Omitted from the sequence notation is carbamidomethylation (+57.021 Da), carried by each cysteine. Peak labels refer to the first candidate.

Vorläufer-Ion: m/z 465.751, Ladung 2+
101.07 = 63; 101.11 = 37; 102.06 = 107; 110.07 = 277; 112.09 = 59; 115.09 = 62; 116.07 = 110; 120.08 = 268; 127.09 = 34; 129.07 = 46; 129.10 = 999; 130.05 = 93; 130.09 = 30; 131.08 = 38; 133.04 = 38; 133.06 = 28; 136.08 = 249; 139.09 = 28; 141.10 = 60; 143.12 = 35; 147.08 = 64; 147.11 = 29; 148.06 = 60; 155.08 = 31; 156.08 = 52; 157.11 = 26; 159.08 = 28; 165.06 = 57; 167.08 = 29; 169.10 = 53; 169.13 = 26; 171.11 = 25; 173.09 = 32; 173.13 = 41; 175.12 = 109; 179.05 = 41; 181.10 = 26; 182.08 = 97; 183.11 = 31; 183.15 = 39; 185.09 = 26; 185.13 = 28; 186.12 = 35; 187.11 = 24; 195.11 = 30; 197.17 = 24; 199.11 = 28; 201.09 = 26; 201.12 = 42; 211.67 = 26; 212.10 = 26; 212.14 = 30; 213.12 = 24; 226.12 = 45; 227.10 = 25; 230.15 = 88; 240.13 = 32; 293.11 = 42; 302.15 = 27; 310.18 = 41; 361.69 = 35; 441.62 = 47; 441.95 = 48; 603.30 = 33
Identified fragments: nothing assigned
Proposed peptides: none found

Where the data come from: Sampled organism(s): Macrostomum lignano. The study identifies the proteins behind temporary adhesion in the flatworm Macrostomum lignano. Adhesive footprints from intact and tail-amputated worms, deglycosylated tail tissue, and lectin PNA pull-downs with blocked-lectin controls were analysed by LC-MS/MS after digestion with different proteases. The protease used was Lys-N. Tandem mass spectra were obtained on Q Exactive by means of HCD fragmentation.